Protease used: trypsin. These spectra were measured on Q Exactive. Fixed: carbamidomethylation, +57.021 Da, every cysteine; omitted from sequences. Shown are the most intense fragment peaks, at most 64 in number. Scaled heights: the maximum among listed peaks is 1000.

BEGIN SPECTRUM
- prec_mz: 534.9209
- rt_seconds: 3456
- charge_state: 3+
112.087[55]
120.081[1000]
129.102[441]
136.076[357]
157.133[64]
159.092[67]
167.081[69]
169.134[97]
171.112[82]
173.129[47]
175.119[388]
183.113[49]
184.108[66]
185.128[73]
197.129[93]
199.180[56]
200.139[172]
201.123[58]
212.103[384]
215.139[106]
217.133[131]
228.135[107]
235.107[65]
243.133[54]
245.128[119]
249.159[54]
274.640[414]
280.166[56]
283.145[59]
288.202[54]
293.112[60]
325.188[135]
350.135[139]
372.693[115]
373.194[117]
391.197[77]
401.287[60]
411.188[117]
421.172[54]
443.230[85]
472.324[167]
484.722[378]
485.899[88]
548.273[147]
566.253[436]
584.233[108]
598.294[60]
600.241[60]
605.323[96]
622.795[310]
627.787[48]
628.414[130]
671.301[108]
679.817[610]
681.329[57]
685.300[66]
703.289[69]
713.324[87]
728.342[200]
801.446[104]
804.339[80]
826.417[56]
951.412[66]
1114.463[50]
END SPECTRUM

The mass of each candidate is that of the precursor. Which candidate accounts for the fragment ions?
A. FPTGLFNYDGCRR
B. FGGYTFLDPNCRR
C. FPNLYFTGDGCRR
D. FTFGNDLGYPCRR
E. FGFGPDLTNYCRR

Best fit: C
The number of matched b and y ions is 6 for A, 2 for B, 10 for C, 2 for D and 2 for E.

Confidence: almost certain, 99%
Assignments:
120.081 imm. F
679.817 y11^2
566.253 y9^2
274.640 y4^2
175.119 y1
212.103 internal-PN
484.722 y8^2
136.076 imm. Y
622.795 y10^2
728.342 y12^2
200.139 internal-NL-28
548.273 y4
325.188 internal-PNL
217.133 a2
245.128 b2
411.188 y7^2
671.301 y11-17^2
228.135 internal-NL
485.899 y12^3
804.339 y7-17
391.197 internal-NLY
703.289 y6-17
951.412 y8-17
184.108 internal-PN-28
112.087 imm. R-17
421.172 internal-FTGD
1114.463 y9-17